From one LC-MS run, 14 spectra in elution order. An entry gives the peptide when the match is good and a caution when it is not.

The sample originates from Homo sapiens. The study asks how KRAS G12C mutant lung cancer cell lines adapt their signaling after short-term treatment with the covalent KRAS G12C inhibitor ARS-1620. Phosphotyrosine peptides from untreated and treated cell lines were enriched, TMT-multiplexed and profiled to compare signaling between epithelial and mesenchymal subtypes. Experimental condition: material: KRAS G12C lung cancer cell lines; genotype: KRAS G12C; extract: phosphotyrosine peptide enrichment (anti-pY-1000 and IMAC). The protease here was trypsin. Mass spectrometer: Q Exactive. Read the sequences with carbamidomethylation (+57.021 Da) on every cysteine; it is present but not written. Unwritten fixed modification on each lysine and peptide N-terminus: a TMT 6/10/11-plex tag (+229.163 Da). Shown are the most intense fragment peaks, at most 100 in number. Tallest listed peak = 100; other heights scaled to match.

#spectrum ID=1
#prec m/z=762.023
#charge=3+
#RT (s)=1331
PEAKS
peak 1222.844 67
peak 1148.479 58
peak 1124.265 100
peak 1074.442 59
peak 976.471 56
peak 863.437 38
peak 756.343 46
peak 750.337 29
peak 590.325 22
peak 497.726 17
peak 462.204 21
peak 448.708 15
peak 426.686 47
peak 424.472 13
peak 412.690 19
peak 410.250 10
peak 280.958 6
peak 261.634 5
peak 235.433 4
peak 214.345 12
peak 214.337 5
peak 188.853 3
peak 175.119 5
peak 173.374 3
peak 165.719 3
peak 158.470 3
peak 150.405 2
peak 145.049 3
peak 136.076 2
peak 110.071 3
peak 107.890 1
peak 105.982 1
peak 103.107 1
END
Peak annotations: 175.119: y1 +R, 590.325: y5, 976.471: y9, 426.686: b4(2+), 462.204: b5(2+) +A, 497.726: b6(2+) +A, 110.071: H immonium, 136.076: Y immonium
Proposed sequence: QY[Phospho]NHAAANQNSNATSNIR selected as M+1 (0.90)
Modifications: phosphorylation on Y2
Calculated mass: 2282.0392 Da
Bond coverage: 6 of 17
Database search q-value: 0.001
Protein match: USP6 N-terminal-like protein (USP6NL, Q92738)
Residues: 463-480
Taxon: Homo sapiens
Residues the ladder does not order: Q1-H4, A7-Q9, N10-A13, T14-I17

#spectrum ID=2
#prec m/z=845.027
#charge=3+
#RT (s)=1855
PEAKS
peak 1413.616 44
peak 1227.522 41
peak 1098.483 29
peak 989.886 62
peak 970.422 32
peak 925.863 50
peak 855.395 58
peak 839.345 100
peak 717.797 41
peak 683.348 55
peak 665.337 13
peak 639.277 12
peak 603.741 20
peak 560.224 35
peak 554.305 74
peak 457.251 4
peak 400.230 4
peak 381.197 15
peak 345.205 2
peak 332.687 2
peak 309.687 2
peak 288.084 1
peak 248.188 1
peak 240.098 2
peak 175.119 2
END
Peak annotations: 175.119: y1 +R, 400.230: y3 +PQ, 457.251: y4 +G, 554.305: y5 +P, 683.348: y6 +E, 855.395: y8 +GD, 970.422: y9 +D, 1098.483: y10 +Q, 1227.522: y11 +E, 1413.616: y13 +SV, 381.197: b4(2+), 560.224: b6(2+) +Y[Phospho]D, 603.741: b7(2+) +S, 717.797: b9(2+) +VE, 839.345: b11(2+) +QD, 989.886: b14(2+) +GDE, 665.337: y6-18, 288.084: int. DGD
Proposed sequence: MREDY[Phospho]DSVEQDGDEPGPQR selected as M+1 (0.99)
Modifications: phosphorylation on Y5
Calculated mass: 2531.0475 Da
Bond coverage: 12 of 18
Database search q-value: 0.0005
Protein match: RNA-binding protein 8A (RBM8A, Q9Y5S9)
Residues: 50-68
Taxon: Homo sapiens
Residues the ladder does not order: M1-D4, Y5-D6, G12-D13, P17-Q18

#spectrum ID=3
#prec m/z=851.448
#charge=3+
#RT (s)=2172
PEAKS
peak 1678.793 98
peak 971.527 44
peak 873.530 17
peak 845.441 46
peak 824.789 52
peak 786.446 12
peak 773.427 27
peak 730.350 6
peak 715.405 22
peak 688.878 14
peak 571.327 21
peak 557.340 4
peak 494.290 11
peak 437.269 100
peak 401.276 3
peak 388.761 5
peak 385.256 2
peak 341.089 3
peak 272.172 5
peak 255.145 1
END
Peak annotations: 272.172: y2 +PR, 385.256: y3 +L, 557.340: y5 +AT, 715.405: y7 +GT, 786.446: y8 +A, 971.527: y10 +GQ, 1678.793: y17, 571.327: b8(2+), 255.145: y2-17, 341.089: int. PY[Phospho]
Proposed sequence: KNGN[Deamidated]GGPGPY[Phospho]VGQAGTATLPR selected as M+1 (0.85); none of these (0.15)
Modifications: deamidation on N4 and phosphorylation on Y10
Calculated mass: 2550.2997 Da
Bond coverage: 8 of 20
Protein match: Catenin delta-1 (CTNND1, O60716)
Residues: 184-204
Taxon: Homo sapiens
Residues the ladder does not order: K1-N4, G5-G8, P9-V11, G12-Q13, G15-T16, A17-T18, P20-R21

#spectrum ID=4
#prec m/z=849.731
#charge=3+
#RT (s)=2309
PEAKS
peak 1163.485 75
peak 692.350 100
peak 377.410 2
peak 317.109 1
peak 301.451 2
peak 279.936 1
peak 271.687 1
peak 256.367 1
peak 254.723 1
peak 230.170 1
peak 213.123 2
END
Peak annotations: 1163.485: y9, 692.350: b7(2+), 230.170: cleaved tag
Proposed sequence: EEYEMKDPTNGY[Phospho]YNVR selected as M+1 (0.15); EEYEMKDPTNGYY[Phospho]NVR selected as M+1 (0.15); none of these (0.70)
The doubt is over which residue is modified.

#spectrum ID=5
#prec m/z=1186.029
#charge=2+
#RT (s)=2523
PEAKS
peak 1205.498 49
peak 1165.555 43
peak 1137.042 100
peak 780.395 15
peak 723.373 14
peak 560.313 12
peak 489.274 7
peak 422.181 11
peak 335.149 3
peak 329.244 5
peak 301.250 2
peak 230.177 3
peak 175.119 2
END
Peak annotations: 175.119: y1 +R, 335.149: y2 +C, 422.181: y3 +S, 1205.498: y10, 329.244: b1 +V, 489.274: b2 +C, 560.313: b3 +A, 723.373: b4 +Y, 780.395: b5 +G, 1165.555: b9
Proposed sequence: VCAYGAQGEGPY[Phospho]SSLVSCR selected as M+1 (0.70); VCAYGAQGEGPYSS[Phospho]LVSCR selected as M+1 (0.15); VCAYGAQGEGPYS[Phospho]SLVSCR selected as M+1 (0.15)
The doubt is over which residue is modified.
Protein match: Integrin beta-4 (ITGB4, P16144)
Residues: 1196-1214
Taxon: Homo sapiens

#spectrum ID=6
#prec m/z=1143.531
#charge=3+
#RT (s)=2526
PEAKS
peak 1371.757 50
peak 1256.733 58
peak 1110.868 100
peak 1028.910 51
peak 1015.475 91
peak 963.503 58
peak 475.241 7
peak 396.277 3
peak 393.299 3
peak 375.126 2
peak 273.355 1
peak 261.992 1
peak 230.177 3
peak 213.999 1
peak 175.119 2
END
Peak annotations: 175.119: y1 +R, 475.241: y3 +WN, 1015.475: y7, 1028.910: y15(2+), 1256.733: b7, 1371.757: b8 +D, 963.503: b13(2+)
Proposed sequence: ESKLPQDDDRPADEY[Phospho]DQPWEWNR selected as M+1 (0.90)
Modifications: phosphorylation on Y15
Calculated mass: 3426.5560 Da
Bond coverage: 6 of 22
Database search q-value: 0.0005
Protein match: SH2 domain-containing adapter protein B (SHB, Q15464)
Residues: 322-344
Taxon: Homo sapiens
Residues the ladder does not order: E1-D7, D9-D13, E14-D16, Q17-E20, W21-N22

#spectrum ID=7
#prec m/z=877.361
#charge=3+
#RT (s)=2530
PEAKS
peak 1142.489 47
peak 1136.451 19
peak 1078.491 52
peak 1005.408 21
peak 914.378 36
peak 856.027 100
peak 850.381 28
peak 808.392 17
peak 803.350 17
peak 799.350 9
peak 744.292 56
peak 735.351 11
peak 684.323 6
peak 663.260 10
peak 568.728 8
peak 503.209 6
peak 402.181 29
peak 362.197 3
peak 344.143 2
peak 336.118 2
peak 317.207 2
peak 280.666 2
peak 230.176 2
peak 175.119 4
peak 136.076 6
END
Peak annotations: 175.119: y1 +R, 280.666: y5(2+), 803.350: y6 +Y[Phospho], 402.181: y6(2+), 1005.408: y8 +SD, 503.209: y8(2+), 1136.451: y9 +M, 568.728: y9(2+), 744.292: y12(2+) +YGM, 317.207: b1 +S, 684.323: b4 +M[Oxidation]GY, 799.350: b5 +D, 914.378: b6 +D, 1142.489: b8 +LD, 735.351: b5-64, 850.381: b6-64, 1078.491: b8-64, 336.118: int. GYD, 344.143: int. DDL, 136.076: Y immonium
Proposed sequence: SM[Oxidation]GYDDLDYGMMSDY[Phospho]GTARR selected as M+1 (0.98)
Modifications: oxidation on M2 and phosphorylation on Y15
Calculated mass: 2628.0535 Da
Bond coverage: 10 of 19
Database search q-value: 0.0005
Protein match: Catenin delta-1 (CTNND1, O60716)
Residues: 288-307
Taxon: Homo sapiens
Residues the ladder does not order: M2-Y4, L7-D8, Y9-M11, S13-D14, G16-R19

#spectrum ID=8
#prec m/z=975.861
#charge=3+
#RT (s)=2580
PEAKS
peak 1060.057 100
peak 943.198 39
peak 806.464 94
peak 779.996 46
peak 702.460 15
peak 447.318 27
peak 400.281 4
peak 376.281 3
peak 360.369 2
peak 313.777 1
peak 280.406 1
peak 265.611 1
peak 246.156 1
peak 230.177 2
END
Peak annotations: 376.281: y1 +K, 447.318: y2 +A, 806.464: y5 +PFD, 702.460: b2 +KD, 779.996: b8(2+), 1060.057: b12(2+)
Proposed sequence: KDKVTIADDY[Phospho]SDPFDAK selected as M+1 (0.85); none of these (0.15)
Modifications: phosphorylation on Y10
Calculated mass: 2923.5391 Da
Bond coverage: 5 of 16
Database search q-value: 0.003
Protein match: SH2 domain-containing adapter protein B (SHB, Q15464)
Residues: 237-253
Taxon: Homo sapiens
Residues the ladder does not order: K1-D2, K3-D8, D9-D12, P13-D15

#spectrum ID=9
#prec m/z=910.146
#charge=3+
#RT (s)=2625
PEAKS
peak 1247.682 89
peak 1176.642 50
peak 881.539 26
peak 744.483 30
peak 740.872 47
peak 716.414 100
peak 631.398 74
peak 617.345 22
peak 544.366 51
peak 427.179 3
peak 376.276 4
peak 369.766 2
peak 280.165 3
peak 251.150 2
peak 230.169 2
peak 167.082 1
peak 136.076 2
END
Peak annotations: 376.276: y1 +K, 544.366: y3 +PA, 631.398: y4 +S, 744.483: y5 +L, 881.539: y6 +H, 740.872: y11(2+), 617.345: b5, 716.414: b6 +V, 1176.642: b10, 1247.682: b11 +A, 251.150: int. HL, 136.076: Y immonium, 230.169: cleaved tag
Proposed sequence: AATSGVPSIYAPSTY[Phospho]AHLSPAK selected as M+1 (0.75); AATSGVPSIYAPST[Phospho]YAHLSPAK selected as M+1 (0.05); AATSGVPSIYAPS[Phospho]TYAHLSPAK selected as M+1 (0.05)
The doubt is over which residue is modified.
Protein match: Lipolysis-stimulated lipoprotein receptor (LSR, Q86X29)
Residues: 314-335
Taxon: Homo sapiens

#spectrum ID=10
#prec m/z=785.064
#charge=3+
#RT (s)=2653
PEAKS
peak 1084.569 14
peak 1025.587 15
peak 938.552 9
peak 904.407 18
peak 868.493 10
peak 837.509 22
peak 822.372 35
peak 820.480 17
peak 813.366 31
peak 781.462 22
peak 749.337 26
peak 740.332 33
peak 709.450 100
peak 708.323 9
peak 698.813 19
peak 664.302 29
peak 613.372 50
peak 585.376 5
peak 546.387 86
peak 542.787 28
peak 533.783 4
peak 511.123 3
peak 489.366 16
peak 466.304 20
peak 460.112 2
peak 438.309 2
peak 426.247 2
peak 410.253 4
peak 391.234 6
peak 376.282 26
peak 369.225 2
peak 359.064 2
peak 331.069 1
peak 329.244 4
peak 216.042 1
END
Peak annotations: 376.282: y1 +K, 489.366: y2 +L, 546.387: y3 +G, 709.450: y4 +Y, 837.509: y5 +Q, 938.552: y6 +T, 1025.587: y7 +S, 329.244: b1 +V, 466.304: b2 +H, 613.372: b3 +F, 781.462: b5 +PA, 391.234: b5(2+), 868.493: b6 +S, 1084.569: b8 +TD, 542.787: b8(2+), 664.302: b9(2+) +Y[Phospho], 822.372: b12(2+) +STQ, 820.480: y5-17, 533.783: b8-18(2+), 698.813: b10-18(2+), 749.337: b11-18(2+), 813.366: b12-18(2+), 438.309: a2, 585.376: a3, 331.069: int. Y[Phospho]S, 359.064: int. DY[Phospho], 460.112: int. TDY[Phospho], 216.042: Y(ph) immonium
Proposed sequence: VHFPASTDY[Phospho]STQYGLK selected as M+1 (0.90); VHFPAST[Phospho]DYSTQYGLK selected as M+1 (0.05)
The doubt is over which residue is modified.
Modifications: phosphorylation on Y9
Calculated mass: 2351.1605 Da
Bond coverage: 13 of 15
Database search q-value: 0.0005
Protein match: Plakophilin-4 (PKP4, Q99569)
Residues: 1148-1163
Taxon: Homo sapiens
Residues the ladder does not order: P4-A5, T7-D8

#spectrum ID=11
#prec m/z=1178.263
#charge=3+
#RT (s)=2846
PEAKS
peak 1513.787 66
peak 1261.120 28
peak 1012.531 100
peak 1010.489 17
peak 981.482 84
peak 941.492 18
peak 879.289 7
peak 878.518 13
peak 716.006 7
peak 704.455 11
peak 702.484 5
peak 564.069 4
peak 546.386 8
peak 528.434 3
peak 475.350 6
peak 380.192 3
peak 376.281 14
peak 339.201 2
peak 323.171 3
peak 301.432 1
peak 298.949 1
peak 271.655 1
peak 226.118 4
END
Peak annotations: 376.281: y1 +K, 475.350: y2 +V, 546.386: y3 +A, 704.455: y5 +SA, 878.518: y7 +SS, 981.482: y15(2+), 941.492: b8, 1012.531: b9 +A, 1513.787: b13, 226.118: int. PQ, 323.171: int. PPQ, 339.201: int. PQI, 380.192: int. GPPQ
Proposed sequence: GPTSGPQSAPQIYGPPQYNIQY[Phospho]SSSAAVK selected as M+1 (0.45); GPTSGPQSAPQIYGPPQY[Phospho]NIQYSSSAAVK selected as M+1 (0.35); none of these (0.20)
The doubt is over which residue is modified.

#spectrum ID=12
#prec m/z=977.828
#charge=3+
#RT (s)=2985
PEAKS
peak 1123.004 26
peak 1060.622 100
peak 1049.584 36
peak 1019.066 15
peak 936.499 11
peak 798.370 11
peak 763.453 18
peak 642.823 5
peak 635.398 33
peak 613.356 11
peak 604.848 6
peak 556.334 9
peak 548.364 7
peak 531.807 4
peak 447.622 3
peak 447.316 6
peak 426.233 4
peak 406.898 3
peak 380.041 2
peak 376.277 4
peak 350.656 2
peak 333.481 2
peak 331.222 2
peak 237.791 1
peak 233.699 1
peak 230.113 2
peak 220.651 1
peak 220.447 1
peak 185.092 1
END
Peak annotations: 376.277: y1 +K, 447.316: y2 +A, 548.364: y3 +T, 635.398: y4 +S, 763.453: y5 +Q, 1060.622: y8 +PSL, 331.222: b1 +T, 556.334: b3 +PQ, 613.356: b4 +G, 936.499: b7 +PPE, 1049.584: b8 +I, 185.092: int. PS, 230.113: int. TQ
Proposed sequence: TPQGPPEIY[Phospho]SDTQFPSLQSTAK selected as M+1 (0.55); TPQGPPEIYS[Phospho]DTQFPSLQSTAK selected as M+1 (0.20); TPQGPPEIYSDT[Phospho]QFPSLQSTAK selected as M+1 (0.20)
The doubt is over which residue is modified.
Protein match: Protein CDV3 homolog (CDV3, Q9UKY7)
Residues: 182-203
Taxon: Homo sapiens

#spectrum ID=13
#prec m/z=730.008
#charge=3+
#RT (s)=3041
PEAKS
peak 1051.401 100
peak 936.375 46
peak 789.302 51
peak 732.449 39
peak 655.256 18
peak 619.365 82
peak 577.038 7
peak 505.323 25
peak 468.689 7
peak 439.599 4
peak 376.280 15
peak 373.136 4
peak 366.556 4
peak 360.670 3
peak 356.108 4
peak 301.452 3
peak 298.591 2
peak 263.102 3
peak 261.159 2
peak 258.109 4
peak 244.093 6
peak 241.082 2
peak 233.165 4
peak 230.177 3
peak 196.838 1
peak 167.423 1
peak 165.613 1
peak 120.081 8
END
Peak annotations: 376.280: y1 +K, 505.323: y2 +E, 619.365: y3 +N, 732.449: y4 +L, 789.302: b4, 936.375: b5 +F, 1051.401: b6 +D, 233.165: int. FL-28, 244.093: int. DQ, 258.109: int. QE, 261.159: int. FL, 263.102: int. FD, 373.136: int. DQE, 120.081: F immonium
Proposed sequence: DY[Phospho]SNFDQEFLNEK selected as M+1 (0.95)
Modifications: phosphorylation on Y2
Calculated mass: 2185.9975 Da
Bond coverage: 7 of 12
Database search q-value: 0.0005
Protein match: Protein kinase C delta type (PRKCD, Q05655)
Residues: 629-641
Taxon: Homo sapiens
Residues the ladder does not order: D1-N4, Q7-F9

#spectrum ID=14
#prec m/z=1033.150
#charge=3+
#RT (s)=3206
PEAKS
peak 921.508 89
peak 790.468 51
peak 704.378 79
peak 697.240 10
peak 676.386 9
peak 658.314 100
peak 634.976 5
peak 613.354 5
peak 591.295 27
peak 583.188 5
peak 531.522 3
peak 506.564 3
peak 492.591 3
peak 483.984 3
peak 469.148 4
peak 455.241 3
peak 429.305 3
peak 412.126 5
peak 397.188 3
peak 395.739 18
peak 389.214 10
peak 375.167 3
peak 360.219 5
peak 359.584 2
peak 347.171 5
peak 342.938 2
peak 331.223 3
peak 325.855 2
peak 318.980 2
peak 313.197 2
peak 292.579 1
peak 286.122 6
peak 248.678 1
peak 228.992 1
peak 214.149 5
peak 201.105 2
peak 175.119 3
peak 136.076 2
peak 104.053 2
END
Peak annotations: 175.119: y1 +R, 389.214: y3 +VD, 658.314: y6 +PGD, 790.468: b6, 921.508: b7 +M, 286.122: int. PMG, 375.167: int. PGGY, 397.188: int. PPAM, 591.295: int. PPPPAM, 104.053: M immonium, 136.076: Y immonium
Proposed sequence: TPPPPAMIPMGPAYNGY[Phospho]PGGYPGDVDR selected as M+1 (0.20); TPPPPAMIPMGPAYNGYPGGY[Phospho]PGDVDR selected as M+1 (0.20); TPPPPAMIPMGPAY[Phospho]NGYPGGYPGDVDR selected as M+1 (0.15); none of these (0.45)
The doubt is over which residue is modified.